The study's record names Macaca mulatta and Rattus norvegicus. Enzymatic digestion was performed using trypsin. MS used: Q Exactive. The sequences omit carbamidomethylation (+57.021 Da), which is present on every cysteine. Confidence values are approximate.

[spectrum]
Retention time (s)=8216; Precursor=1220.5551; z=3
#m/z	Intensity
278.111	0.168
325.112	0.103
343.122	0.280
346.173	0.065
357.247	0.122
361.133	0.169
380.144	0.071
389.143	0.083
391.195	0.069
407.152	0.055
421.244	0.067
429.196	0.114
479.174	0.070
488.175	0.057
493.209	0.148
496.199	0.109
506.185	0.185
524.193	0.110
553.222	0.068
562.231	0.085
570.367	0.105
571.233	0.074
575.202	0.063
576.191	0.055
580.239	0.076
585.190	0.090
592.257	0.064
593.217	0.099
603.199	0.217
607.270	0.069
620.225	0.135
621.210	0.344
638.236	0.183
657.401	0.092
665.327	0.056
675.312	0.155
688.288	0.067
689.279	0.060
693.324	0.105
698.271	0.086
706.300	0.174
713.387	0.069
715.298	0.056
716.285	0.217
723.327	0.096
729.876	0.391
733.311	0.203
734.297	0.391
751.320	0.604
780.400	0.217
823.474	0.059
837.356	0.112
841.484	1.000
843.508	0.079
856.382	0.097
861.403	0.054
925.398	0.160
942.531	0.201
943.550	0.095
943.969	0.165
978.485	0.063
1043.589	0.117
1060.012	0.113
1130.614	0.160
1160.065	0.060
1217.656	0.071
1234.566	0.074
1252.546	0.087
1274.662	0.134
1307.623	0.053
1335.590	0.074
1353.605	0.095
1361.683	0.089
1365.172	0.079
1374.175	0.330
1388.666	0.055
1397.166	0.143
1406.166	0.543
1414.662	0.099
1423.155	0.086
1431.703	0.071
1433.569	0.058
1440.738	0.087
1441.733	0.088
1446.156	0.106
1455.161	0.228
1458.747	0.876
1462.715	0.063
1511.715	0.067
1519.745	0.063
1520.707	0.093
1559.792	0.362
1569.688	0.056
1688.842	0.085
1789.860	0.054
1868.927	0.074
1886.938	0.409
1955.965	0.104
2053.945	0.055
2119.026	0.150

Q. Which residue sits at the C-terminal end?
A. K = lysine.

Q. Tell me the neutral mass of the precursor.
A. Take the m/z, subtract 1.00728, multiply what remains by 3, and you get 3658.643 Da.

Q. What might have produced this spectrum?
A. SGSEYNLPTFM(ox)SLYS(ph)PTETPSGSSTTPSSGRPLK
Match probability: 0.98
Not ruled out: nothing close

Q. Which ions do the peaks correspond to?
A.
internal YN: 278.111
b4-H2O: 343.122
internal PTF: 346.173
y3: 357.247
b4: 361.133
internal SEY: 380.144
internal EYN-H2O: 389.143
internal YNL: 391.195
internal EYN: 407.152
y8++: 421.244
internal PTET: 429.196
internal PTFM(ox): 493.209
a5: 496.199
b5-H2O: 506.185
b5: 524.193
y5: 570.367
internal PTFM(ox)S: 580.239
b6-H2O: 620.225
b6-NH3: 621.210
b6: 638.236
y6: 657.401
internal PTFM(ox)SL: 693.324
a7: 723.327
y15++: 729.876
b7-H2O: 733.311
b7-NH3: 734.297
b7: 751.320
y16++: 780.400
y8-H2O: 823.474
y8: 841.484
y9: 942.531
y19++: 943.969
y20-H3PO4++: 978.485
y10: 1043.589
y21-H3PO4++: 1060.012
y11: 1130.614
y23-H3PO4++: 1160.065
y13: 1274.662
y14: 1361.683
y27-H3PO4++: 1406.166
y27-CH4SO++: 1423.155
y15-H2O: 1440.738
y15-NH3: 1441.733
y27-H2O++: 1446.156
y27++: 1455.161
y15: 1458.747
y28-H3PO4++: 1462.715
y28++: 1511.715
y29-H3PO4++: 1519.745
y16: 1559.792
y17: 1688.842
y18: 1789.860
y19-H2O: 1868.927
y19: 1886.938
y20-H3PO4: 1955.965
y20: 2053.945
y21-H3PO4: 2119.026